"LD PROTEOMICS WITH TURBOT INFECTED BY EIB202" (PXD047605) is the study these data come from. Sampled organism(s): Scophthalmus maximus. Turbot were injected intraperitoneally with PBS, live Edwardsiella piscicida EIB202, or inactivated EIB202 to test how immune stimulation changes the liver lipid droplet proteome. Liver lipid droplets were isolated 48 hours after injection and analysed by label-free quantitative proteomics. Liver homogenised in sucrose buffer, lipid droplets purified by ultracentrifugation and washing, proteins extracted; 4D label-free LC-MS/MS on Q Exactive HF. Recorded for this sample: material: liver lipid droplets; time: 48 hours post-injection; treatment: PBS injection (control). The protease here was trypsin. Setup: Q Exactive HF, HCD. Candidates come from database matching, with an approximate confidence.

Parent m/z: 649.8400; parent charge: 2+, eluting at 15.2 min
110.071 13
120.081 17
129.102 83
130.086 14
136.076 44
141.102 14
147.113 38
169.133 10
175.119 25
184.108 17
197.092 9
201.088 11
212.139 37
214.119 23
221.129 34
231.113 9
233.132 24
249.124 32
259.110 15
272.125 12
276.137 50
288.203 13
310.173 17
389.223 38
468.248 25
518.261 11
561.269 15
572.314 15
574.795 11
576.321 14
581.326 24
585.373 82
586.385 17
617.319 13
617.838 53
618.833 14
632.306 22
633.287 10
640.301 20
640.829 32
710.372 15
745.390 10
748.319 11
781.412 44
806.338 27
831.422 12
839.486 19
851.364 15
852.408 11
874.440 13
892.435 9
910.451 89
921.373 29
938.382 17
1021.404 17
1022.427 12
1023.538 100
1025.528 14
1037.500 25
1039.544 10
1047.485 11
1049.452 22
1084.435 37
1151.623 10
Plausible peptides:
* M[Oxidation]KLEAEIGTYK, probability 99%
Elemental formula: C57H95N13O19S
Calculated monoisotopic mass: 1297.6588 Da
Share of listed intensity explained: 50%
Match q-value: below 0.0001
Measured neutral mass: 1297.665 Da
Explained peaks:
110.071 13 unassigned
120.081 17 unassigned
129.102 83 y_1-H2O
130.086 14 y_1-NH3
136.076 44 imm. Y
141.102 14 unassigned
147.113 38 y_1
169.133 10 unassigned
175.119 25 unassigned
184.108 17 unassigned
197.092 9 unassigned
201.088 11 unassigned
212.139 37 b_2-CH4SO
214.119 23 unassigned
221.129 34 unassigned
231.113 9 unassigned
233.132 24 unassigned
249.124 32 unassigned
259.110 15 b_2-NH3
272.125 12 unassigned
276.137 50 b_2
288.203 13 unassigned
310.173 17 y_2
389.223 38 b_3
468.248 25 y_4
518.261 11 b_4
561.269 15 unassigned
572.314 15 unassigned
574.795 11 unassigned
576.321 14 y_10++
581.326 24 y_5
585.373 82 unassigned
586.385 17 unassigned
617.319 13 unassigned
617.838 53 precursor-CH4SO++
618.833 14 unassigned
632.306 22 unassigned
633.287 10 unassigned
640.301 20 unassigned
640.829 32 precursor-H2O++
710.372 15 y_6
745.390 10 unassigned
748.319 11 unassigned
781.412 44 y_7
806.338 27 unassigned
831.422 12 b_7
839.486 19 unassigned
851.364 15 unassigned
852.408 11 unassigned
874.440 13 unassigned
892.435 9 y_8-H2O
910.451 89 y_8
921.373 29 unassigned
938.382 17 unassigned
1021.404 17 unassigned
1022.427 12 unassigned
1023.538 100 y_9
1025.528 14 unassigned
1037.500 25 unassigned
1039.544 10 unassigned
1047.485 11 unassigned
1049.452 22 unassigned
1084.435 37 unassigned
1151.623 10 y_10